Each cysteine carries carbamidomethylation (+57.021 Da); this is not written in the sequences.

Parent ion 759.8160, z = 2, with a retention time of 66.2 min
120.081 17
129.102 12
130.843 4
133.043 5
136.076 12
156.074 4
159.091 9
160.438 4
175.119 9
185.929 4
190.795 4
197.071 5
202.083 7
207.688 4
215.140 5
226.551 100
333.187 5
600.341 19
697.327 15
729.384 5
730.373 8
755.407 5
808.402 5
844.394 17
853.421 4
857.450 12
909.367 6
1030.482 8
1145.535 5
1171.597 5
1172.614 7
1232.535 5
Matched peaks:
* 175.119 = y1
* 333.187 = y3
* 697.327 = y6
* 844.394 = y7
* 1030.482 = y8
* 1232.535 = y10
* 120.081 = immonium F
* 136.076 = immonium Y
* 159.091 = immonium W
Likeliest peptide: DGNSDWFNYSTGR - 99%
Formula: C65H87N19O24; Monoisotopic mass: 1517.6171 Da; Share of listed intensity explained: 29%; Bonds covered: 6 of 12; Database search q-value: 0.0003; From protein: DUF1682-domain-containing protein (FOMPIDRAFT_1142145, S8EFJ4); Protein positions: 93-105; Observed mass: 1517.617 Da; Residues the ladder does not order: D1-N3, S4-D5, N8-S10, T11-G12

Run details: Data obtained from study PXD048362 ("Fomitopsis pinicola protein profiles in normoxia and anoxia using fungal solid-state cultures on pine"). The sample is from Fomitopsis pinicola. Protein digestion was performed with trypsin. Acquired on Orbitrap Exploris 480.